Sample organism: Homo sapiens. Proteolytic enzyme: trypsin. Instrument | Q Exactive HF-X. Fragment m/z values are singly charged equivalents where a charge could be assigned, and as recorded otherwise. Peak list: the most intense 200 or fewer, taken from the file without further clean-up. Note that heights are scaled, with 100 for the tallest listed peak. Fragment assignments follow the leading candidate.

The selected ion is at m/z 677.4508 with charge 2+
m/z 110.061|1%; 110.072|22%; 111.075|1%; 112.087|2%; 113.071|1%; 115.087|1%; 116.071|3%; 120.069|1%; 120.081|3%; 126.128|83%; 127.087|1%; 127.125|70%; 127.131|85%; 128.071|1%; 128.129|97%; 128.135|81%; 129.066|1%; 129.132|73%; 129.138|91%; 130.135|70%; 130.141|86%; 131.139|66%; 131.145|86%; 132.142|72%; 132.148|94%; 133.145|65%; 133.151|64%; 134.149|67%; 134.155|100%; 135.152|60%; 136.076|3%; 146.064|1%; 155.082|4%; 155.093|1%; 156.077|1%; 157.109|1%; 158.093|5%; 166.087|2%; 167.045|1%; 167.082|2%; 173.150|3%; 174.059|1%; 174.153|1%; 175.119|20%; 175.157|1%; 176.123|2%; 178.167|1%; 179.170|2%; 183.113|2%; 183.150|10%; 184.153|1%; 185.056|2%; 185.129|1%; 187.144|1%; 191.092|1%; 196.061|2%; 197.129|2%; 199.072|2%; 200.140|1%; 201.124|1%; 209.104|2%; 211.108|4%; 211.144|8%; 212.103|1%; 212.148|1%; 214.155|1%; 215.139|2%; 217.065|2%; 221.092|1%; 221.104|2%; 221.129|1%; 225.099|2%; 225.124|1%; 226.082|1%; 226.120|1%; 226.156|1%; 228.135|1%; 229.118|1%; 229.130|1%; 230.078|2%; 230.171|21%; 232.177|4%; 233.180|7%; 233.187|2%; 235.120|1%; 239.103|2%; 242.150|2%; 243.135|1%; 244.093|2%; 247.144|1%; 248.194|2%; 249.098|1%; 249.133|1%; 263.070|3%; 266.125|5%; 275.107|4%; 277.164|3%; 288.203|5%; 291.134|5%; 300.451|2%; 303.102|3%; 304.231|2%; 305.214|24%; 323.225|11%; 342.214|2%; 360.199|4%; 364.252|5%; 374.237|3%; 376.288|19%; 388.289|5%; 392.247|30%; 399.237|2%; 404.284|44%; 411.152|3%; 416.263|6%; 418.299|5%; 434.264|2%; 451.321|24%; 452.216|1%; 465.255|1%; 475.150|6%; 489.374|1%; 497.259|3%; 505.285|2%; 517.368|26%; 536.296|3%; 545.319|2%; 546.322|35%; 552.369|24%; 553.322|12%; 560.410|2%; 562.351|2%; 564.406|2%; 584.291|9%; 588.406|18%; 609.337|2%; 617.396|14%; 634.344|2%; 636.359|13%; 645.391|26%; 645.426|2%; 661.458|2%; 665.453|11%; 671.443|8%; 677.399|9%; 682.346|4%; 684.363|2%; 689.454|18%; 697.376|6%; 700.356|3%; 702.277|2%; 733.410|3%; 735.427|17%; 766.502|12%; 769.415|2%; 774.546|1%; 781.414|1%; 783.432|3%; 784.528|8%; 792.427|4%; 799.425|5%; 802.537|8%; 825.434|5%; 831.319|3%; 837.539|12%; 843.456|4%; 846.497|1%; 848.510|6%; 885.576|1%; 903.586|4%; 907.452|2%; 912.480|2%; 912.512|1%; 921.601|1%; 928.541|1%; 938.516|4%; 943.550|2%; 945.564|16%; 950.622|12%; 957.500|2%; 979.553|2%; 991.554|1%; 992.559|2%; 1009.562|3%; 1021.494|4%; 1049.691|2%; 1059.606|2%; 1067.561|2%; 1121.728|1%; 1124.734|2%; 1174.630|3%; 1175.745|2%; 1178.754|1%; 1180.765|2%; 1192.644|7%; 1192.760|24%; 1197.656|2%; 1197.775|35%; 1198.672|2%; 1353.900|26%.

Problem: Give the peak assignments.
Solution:
126.13 tag reporter
127.13 tag reporter
127.13 tag reporter
128.13 tag reporter
128.14 tag reporter
129.13 tag reporter
129.14 tag reporter
130.14 tag reporter
130.14 tag reporter
131.14 tag reporter
131.15 tag reporter
132.14 tag reporter
132.15 tag reporter
133.15 tag reporter
133.15 tag reporter
134.15 tag reporter
134.16 tag reporter
135.15 tag reporter
305.21 whole tag
376.29 a1
404.28 b1
451.32 y1
489.37 a2
517.37 b2
552.37 y2
560.41 a3
588.41 b3
661.46 a4
665.45 y3
671.44 b4-H2O
689.45 b4
766.50 y4
774.55 a5
784.53 b5-H2O
802.54 b5
837.54 y5
885.58 b6-H2O
903.59 b6
950.62 y6
1353.90 precursor

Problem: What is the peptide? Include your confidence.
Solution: [+304.2071]-VLATITK[+304.2071]
Confidence: 99%
Lower-ranked matches: none

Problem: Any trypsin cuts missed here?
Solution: The peptide contains none.

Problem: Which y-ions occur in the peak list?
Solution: y1, y2, y3, y4, y5 and y6.